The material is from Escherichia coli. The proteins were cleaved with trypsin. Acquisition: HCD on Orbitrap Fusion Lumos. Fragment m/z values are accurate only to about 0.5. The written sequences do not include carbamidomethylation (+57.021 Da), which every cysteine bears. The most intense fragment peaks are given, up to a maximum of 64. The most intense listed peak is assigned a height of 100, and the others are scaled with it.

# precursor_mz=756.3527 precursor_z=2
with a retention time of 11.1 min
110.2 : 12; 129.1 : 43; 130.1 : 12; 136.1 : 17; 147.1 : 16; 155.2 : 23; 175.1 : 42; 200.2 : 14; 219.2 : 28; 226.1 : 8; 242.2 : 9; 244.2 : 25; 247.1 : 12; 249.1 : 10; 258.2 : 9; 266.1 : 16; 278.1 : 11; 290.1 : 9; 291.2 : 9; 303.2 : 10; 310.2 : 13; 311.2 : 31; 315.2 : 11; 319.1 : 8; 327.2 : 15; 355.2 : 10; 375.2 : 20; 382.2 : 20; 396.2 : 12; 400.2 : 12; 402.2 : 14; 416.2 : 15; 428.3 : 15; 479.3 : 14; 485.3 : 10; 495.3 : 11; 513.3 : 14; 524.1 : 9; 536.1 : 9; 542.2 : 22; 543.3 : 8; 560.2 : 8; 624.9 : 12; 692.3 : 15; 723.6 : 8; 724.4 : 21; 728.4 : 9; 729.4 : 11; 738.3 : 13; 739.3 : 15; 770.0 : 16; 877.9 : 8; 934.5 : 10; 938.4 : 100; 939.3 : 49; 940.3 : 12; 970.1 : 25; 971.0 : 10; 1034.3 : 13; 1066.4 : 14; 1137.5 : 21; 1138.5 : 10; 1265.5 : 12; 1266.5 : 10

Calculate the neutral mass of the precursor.
Mass (neutral) 1510.691 Da, computed as (m/z − 1.00728) × 2.

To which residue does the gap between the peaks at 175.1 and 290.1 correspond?
Difference 115.0, in line with aspartate (D) (residue mass 115.0).

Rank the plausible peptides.
#1 M[+15.9949]VQAKPCYVEDR: 99%

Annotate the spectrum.
938.4 → y7
939.3 → y7 M+1
175.1 → y1
219.2 → a2
1137.5 → y9
375.2 → b3
136.1 → immonium Y
428.3 → b4-H2O
1066.4 → y8
247.1 → b2
1265.5 → y10
1138.5 → y9 M+1
1266.5 → y10 M+1
290.1 → y2

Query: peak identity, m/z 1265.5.
The ion y10 gives the peak at m/z 1265.5; it corresponds to the last 10 residues (QAKPCYVEDR), charge 1+.